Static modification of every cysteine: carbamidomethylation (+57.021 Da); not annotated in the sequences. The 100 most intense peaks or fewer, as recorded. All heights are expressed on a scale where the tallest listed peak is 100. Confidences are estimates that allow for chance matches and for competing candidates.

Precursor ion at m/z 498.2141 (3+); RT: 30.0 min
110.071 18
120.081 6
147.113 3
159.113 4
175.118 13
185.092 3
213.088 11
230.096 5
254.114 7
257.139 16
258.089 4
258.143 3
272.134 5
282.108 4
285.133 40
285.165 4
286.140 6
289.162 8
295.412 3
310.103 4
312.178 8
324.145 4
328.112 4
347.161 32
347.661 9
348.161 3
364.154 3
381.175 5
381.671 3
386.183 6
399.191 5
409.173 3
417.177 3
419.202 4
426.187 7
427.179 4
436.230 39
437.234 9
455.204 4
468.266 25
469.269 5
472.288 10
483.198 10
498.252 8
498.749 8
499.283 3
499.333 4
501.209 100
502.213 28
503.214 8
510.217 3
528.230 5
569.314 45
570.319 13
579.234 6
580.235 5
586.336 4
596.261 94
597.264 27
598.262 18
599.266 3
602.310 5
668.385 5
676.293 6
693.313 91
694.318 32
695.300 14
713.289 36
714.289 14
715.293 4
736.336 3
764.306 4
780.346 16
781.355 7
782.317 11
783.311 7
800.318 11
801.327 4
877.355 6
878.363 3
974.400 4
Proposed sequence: HFTDPDSPCFNR
Confidence in the match: very high
Elemental formula: C64H89N19O21S
Calculated monoisotopic mass: 1491.6201 Da
Error: +0.2 ppm
Bond coverage: 9 of 11
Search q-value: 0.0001
Neutral mass: 1491.620 Da
Annotation: {"501.21": "b4+", "596.26": "y4+", "693.31": "y5+", "285.13": "b2+", "436.23": "y3+", "713.29": "b6+", "694.32": "y5+ isotope", "347.16": "y5++", "502.21": "b4+ isotope", "597.26": "y4+ isotope", "598.26": "y4+ 2nd isotope", "110.07": "H immonium", "780.35": "y6+", "257.14": "a2+", "714.29": "b6+ isotope", "175.12": "y1+", "782.32": "b7-H2O+", "213.09": "internal DP", "800.32": "b7+", "483.20": "b4-H2O+", "347.66": "y5++ isotope", "437.23": "y3+ isotope", "289.16": "y2+", "503.21": "b4+ 2nd isotope", "781.36": "y6+ isotope", "877.36": "y7-H2O+", "120.08": "F immonium", "579.23": "y4-NH3+", "676.29": "y5-NH3+", "386.18": "b3+", "286.14": "b2+ isotope", "230.10": "internal PC-CO", "272.13": "y2-NH3+", "715.29": "b6+ 2nd isotope", "801.33": "b7+ isotope", "258.09": "internal PC", "419.20": "y3-NH3+", "328.11": "internal DPD", "599.27": "y4+ 3rd isotope", "348.16": "y5++ 2nd isotope", "381.67": "y6-H2O++", "185.09": "internal SP", "258.14": "a2+ isotope", "878.36": "y7-H2O+ isotope"}

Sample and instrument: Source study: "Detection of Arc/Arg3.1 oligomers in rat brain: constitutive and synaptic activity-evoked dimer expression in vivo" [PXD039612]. The sample was sourced from Rattus norvegicus. Digestion of the proteins employed trypsin. Which instrument and fragmentation? Orbitrap Exploris 480 and HCD.